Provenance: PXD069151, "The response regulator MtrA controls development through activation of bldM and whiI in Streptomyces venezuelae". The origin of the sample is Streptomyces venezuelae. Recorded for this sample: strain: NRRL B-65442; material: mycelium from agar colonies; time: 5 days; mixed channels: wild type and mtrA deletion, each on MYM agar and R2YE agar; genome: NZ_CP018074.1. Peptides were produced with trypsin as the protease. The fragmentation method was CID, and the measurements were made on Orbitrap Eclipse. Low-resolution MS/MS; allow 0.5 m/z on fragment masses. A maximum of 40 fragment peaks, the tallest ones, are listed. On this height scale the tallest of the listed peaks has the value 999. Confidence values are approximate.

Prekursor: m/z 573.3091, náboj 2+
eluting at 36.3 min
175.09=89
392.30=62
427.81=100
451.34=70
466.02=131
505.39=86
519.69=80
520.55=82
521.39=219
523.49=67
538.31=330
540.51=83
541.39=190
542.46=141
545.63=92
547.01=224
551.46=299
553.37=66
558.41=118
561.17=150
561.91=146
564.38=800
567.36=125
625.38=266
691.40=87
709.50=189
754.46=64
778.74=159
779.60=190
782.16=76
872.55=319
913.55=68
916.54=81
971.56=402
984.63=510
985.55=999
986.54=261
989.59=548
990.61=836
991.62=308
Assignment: [+304.2071]-SESTYVR, confident
Modifications: a TMTpro tag on the N-terminus | Elemental formula: C43[13C]7H81N11[15N]2O17 | Error: -1.1 ppm | Backbone bonds with an ion: 6 of 6 | Source protein: Aconitate hydratase (acnA, A0A5P2BJ09) | Residues: 646-652 | Neutral mass: 1144.604 Da | Termini: one end was not made by the enzyme | Order not shown by the fragments: none
Marked peaks: y1 +R 175.09, y4 +TYV 538.31, y5 +S 625.38, y6 +E 754.46, b1 +[+304.2071]-S 392.30, b2 +E 521.39, b4 +ST 709.50, b5 +Y 872.55, b6 +V 971.56, b4-H2O 691.40, p-H2O++ 564.38